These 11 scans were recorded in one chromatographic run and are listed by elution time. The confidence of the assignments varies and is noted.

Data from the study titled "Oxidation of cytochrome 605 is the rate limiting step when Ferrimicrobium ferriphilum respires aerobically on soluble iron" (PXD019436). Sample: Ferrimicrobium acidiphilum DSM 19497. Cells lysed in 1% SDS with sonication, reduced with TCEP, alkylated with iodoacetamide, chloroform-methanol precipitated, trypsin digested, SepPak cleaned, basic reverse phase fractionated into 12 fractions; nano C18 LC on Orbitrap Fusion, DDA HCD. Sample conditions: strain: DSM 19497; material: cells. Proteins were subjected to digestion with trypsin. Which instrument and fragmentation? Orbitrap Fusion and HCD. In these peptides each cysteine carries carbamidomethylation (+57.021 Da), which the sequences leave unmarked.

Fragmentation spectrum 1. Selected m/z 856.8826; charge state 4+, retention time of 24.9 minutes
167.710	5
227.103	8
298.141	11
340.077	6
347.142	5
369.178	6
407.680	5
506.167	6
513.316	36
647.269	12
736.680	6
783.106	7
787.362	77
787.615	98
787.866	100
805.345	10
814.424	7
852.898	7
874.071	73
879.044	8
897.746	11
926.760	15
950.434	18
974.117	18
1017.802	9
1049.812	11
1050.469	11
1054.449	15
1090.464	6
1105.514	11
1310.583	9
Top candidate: no confident match
Precursor neutral mass: 3423.501 Da

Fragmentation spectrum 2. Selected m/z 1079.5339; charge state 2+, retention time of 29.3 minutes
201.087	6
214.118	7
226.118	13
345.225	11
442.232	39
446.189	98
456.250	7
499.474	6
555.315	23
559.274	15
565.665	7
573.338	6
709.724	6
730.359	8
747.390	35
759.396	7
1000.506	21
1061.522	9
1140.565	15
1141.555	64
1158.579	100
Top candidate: none found
Precursor neutral mass: 2157.053 Da

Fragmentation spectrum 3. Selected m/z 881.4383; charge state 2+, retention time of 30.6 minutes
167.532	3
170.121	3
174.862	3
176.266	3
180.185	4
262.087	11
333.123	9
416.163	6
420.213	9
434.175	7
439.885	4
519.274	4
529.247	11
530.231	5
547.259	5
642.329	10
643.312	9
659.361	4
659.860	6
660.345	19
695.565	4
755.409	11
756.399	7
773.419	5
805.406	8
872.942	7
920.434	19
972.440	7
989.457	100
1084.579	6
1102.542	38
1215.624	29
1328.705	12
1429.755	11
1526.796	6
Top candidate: not identified
Precursor neutral mass: 1760.862 Da

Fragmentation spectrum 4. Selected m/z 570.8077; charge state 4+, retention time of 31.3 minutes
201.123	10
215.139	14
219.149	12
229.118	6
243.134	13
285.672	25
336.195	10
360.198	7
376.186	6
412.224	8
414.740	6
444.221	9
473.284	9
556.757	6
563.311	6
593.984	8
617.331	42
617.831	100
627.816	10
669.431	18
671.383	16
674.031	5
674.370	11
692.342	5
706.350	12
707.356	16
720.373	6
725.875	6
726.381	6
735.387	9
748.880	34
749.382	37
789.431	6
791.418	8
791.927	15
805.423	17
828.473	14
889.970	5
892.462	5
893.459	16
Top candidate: unassigned
Precursor neutral mass: 2279.202 Da

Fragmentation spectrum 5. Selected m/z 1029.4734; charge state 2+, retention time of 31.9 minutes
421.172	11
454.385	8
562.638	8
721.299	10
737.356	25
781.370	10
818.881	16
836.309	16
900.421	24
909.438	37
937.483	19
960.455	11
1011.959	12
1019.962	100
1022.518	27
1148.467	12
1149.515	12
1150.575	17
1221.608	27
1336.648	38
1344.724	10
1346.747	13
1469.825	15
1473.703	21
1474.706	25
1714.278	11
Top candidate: not identified
Precursor neutral mass: 2056.932 Da

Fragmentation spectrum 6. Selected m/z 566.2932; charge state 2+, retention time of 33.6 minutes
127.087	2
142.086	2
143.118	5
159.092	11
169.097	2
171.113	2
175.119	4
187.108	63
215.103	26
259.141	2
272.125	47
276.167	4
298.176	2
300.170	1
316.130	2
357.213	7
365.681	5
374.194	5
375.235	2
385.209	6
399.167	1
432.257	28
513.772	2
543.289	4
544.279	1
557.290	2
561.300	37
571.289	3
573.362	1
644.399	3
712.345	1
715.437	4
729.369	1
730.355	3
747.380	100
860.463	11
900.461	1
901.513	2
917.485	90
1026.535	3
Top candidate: none found
Precursor neutral mass: 1130.572 Da

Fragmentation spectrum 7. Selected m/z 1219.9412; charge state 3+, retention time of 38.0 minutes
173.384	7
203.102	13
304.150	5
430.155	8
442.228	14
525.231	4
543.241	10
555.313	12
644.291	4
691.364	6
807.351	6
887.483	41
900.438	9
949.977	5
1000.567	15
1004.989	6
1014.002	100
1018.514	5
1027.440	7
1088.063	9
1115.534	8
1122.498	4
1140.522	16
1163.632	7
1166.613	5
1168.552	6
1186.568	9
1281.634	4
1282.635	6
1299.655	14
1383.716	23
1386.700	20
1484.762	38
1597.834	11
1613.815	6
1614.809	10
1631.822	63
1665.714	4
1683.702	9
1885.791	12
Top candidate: no confident match
Precursor neutral mass: 3656.802 Da

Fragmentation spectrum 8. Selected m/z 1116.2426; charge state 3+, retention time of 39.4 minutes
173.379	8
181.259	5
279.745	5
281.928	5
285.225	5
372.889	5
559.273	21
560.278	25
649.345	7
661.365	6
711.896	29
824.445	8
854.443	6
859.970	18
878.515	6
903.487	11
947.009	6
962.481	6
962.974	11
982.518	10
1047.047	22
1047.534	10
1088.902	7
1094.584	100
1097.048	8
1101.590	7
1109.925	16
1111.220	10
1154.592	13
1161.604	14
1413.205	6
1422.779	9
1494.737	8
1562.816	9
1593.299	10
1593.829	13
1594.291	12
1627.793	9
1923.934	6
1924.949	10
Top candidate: not identified
Precursor neutral mass: 3345.706 Da

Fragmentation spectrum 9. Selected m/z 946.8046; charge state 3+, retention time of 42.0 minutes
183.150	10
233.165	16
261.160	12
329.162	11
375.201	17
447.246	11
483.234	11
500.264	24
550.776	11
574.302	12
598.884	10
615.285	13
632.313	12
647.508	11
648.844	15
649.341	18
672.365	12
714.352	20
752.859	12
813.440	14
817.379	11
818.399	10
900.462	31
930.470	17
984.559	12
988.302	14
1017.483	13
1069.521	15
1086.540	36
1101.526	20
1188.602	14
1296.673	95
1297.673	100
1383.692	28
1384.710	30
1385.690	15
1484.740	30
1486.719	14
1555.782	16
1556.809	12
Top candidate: no confident match
Precursor neutral mass: 2837.392 Da

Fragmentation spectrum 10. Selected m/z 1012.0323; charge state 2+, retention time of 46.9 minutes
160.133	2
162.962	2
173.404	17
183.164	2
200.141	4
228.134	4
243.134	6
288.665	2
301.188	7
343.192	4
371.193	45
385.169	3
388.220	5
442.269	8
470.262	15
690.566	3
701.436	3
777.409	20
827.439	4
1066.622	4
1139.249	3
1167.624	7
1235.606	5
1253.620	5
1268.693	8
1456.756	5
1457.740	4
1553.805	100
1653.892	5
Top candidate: unidentified
Precursor neutral mass: 2022.050 Da

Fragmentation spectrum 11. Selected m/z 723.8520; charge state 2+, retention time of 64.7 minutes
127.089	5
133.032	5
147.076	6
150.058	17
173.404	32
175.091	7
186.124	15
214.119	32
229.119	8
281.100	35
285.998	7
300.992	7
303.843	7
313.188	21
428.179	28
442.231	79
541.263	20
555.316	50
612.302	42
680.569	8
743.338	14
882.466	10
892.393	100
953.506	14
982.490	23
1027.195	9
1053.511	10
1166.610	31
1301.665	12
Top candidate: unidentified
Precursor neutral mass: 1445.689 Da